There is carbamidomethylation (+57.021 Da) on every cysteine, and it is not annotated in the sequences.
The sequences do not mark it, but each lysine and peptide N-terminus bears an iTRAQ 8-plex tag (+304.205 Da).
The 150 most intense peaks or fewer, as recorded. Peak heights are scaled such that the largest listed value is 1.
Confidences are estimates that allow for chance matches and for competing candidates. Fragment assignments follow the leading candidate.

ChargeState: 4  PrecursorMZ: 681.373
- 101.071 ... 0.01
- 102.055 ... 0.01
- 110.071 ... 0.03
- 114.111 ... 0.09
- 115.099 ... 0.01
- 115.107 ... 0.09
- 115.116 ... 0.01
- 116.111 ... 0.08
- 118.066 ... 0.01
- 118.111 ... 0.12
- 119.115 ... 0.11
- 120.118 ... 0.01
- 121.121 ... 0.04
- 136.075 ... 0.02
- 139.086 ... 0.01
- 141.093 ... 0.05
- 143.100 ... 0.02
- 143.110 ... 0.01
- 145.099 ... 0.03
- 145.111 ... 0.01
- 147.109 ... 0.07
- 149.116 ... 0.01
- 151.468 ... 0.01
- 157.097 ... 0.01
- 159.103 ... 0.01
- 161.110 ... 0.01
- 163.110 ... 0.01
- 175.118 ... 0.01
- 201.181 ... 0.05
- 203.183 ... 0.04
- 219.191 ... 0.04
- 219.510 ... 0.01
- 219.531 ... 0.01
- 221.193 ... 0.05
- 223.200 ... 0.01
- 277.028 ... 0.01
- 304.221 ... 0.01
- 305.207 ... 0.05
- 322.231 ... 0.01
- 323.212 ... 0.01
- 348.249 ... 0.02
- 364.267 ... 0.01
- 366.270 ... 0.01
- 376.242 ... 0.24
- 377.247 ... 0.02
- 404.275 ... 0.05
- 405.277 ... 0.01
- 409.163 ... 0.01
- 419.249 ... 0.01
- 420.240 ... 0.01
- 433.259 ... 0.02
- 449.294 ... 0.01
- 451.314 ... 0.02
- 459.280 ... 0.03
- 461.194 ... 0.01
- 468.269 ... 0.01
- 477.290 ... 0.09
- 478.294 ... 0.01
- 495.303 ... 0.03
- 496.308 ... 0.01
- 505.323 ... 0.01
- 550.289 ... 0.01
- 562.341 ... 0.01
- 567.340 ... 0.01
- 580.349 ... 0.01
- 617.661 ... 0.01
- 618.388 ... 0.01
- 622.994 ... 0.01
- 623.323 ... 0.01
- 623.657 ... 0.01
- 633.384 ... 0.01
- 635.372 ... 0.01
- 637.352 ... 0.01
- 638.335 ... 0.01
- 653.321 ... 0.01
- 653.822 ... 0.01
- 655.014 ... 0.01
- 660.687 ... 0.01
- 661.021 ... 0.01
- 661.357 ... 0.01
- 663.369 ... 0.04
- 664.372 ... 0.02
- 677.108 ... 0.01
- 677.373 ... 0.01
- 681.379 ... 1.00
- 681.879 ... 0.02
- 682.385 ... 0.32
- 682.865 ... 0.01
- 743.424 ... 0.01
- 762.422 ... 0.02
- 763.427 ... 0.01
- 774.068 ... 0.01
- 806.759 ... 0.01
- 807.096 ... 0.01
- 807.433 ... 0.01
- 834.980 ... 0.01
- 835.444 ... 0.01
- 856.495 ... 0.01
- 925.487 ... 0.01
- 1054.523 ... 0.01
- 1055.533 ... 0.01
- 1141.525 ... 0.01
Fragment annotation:
118.111	tag reporter
119.115	tag reporter
115.107	tag reporter
114.111	tag reporter
116.111	tag reporter
404.275	b1+
121.121	tag reporter
110.071	immonium H
136.075	immonium Y
762.422	b4+
451.314	y1+
622.994	b10+++
623.323	b10+++ iso1
743.424	y3+
1054.523	b6+
633.384	b3+
661.021	b11+++ iso1
1055.533	b6+ iso1
856.495	y4+
115.116	tag reporter
580.349	y2+
925.487	b5+
653.321	b8++
834.980	y8++
660.687	b11+++
420.240	y4-NH3++
763.427	b4+ iso1
102.055	immonium E
505.323	b2+
653.822	b8++ iso1
661.357	b11+++ iso2
623.657	b10+++ iso2
562.341	y2-H2O+
677.108	parent-NH3++++
120.118	tag reporter
405.277	b1+ iso1
101.071	immonium Q
Best match: VTQEYEHNKELYEK (0.99)
Mods: only the fixed ones; Molecular formula: C101[13C]21H192N29[15N]3O37; Theoretical neutral mass: 2721.4742 Da; Bond coverage: 11 of 13; From protein: Paramyosin (C7M84_006921, A0A3R7QCP1); Observed mass: 2721.463 Da; Residues the ladder does not order: H7-N8, K9-E10

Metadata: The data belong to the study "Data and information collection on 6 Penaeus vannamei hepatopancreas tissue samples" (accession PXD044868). Sample organism: Penaeus vannamei. Sample conditions: material: hepatopancreas; treatment: white spot syndrome virus infection; time: 12 h post infection. The protease here was trypsin. Acquisition instrument: Q Exactive HF.